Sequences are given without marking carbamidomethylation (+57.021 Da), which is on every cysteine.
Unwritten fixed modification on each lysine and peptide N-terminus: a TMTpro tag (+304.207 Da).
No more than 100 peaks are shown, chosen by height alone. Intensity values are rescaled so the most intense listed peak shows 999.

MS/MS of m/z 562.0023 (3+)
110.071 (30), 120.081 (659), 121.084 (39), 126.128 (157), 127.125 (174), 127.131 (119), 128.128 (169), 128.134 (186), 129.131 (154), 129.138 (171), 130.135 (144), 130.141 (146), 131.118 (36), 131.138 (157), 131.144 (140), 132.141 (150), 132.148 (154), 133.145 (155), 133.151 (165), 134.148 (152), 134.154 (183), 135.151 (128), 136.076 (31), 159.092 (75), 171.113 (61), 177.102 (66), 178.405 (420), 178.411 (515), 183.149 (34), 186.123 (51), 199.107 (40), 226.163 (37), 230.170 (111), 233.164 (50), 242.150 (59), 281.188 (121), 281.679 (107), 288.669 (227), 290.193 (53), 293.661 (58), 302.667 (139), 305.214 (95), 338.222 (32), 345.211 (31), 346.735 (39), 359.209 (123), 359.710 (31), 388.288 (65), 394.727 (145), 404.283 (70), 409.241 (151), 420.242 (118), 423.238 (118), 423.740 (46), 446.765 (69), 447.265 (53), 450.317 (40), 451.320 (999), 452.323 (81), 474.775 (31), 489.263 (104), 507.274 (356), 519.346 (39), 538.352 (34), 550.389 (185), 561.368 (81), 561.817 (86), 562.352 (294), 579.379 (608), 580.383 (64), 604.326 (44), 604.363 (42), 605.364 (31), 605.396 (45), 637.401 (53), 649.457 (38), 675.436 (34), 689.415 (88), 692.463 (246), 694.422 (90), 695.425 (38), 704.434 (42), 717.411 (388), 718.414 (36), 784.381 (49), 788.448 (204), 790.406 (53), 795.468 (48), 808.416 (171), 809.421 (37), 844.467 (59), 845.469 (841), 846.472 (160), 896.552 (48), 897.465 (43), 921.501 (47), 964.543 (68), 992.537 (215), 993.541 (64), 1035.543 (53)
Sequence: DSPIAGFLQK, high, 99%
PTMs: only the fixed ones
Elemental formula: C65[13C]14H128N14[15N]4O21
Calculated mass: 1682.9853 Da
Error: -0.1 ppm
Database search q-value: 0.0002
Protein match: Methylmalonyl-CoA epimerase, mitochondrial (MCEE, Q96PE7)
Protein positions: 105-114
Ion assignments: [(451.320, "y1"), (845.469, "b6"), (120.081, "imm F"), (579.379, "y2"), (717.411, "b4"), (507.274, "b2"), (692.463, "y3"), (992.537, "b7"), (788.448, "b5"), (128.134, "reporter ion"), (134.154, "reporter ion"), (127.125, "reporter ion"), (129.138, "reporter ion"), (128.128, "reporter ion"), (133.151, "reporter ion"), (846.472, "b6 iso1"), (131.138, "reporter ion"), (126.128, "reporter ion"), (133.145, "reporter ion"), (132.148, "reporter ion"), (129.131, "reporter ion"), (134.148, "reporter ion"), (132.141, "reporter ion"), (130.141, "reporter ion"), (130.135, "reporter ion"), (131.144, "reporter ion"), (135.151, "reporter ion"), (127.131, "reporter ion"), (420.242, "b1"), (281.679, "y2-NH3^2"), (489.263, "b2-H2O"), (305.214, "cleaved tag"), (689.415, "a4"), (561.368, "y2-H2O"), (452.323, "y1 iso1"), (964.543, "a7"), (580.383, "y2 iso1"), (993.541, "b7 iso1"), (242.150, "int. LQ"), (290.193, "y2^2"), (896.552, "y5"), (604.326, "b3"), (121.084, "imm F iso1"), (346.735, "y3^2"), (226.163, "y1^2"), (718.414, "b4 iso1"), (675.436, "y3-NH3"), (338.222, "y3-NH3^2")]

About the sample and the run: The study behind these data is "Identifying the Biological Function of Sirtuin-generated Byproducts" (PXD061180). Organism: Homo sapiens. Proteins were digested with trypsin. The measurements used Orbitrap Fusion Lumos as the mass spectrometer and HCD for fragmentation.